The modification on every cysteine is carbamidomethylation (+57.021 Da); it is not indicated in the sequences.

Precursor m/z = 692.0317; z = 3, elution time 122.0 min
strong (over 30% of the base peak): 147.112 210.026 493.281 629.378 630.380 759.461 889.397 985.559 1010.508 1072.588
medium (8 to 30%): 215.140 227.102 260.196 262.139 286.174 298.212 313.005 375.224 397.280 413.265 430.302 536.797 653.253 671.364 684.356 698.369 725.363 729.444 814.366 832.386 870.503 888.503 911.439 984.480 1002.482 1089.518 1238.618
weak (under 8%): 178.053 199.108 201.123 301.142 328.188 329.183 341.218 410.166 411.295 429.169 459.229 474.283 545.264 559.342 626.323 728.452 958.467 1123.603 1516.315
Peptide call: AKEEMTAAGLSPESIEGILK 99%
PTMs: none
Calculated mass: 2073.0664 Da
Matched intensity: 40%
Cleavages seen: 10 of 19
Protein match: DAF-16/FOXO Controlled, germline Tumor affecting (dct-16, Q9XX57)
Order not shown by the fragments: A1-E3, E4-A8, G9-L10, S14-I15, G17-I18
Fragment annotation: {"y9": 985.559, "y9^2": 493.281, "y7": 759.461, "y10": 1072.588, "y1": 147.112, "int(PE)": 227.102, "y8": 888.503, "b11": 1089.518, "y10^2": 536.797, "y4": 430.302, "b10-H2O": 984.480, "b10": 1002.482, "b8": 832.386, "b8-H2O": 814.366, "y2": 260.196, "int(LS)": 201.123, "int(PE-CO)": 199.108, "y5": 559.342, "b11^2": 545.264, "b3": 329.183}

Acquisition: Sample origin: Caenorhabditis elegans. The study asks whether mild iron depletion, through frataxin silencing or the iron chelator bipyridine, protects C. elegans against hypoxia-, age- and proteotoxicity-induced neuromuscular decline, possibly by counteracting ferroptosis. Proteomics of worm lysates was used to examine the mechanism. Recorded for this sample: material: whole worms; extract: tryptic digest of worm lysate. Protease: trypsin. The instrument in this experiment was Q Exactive.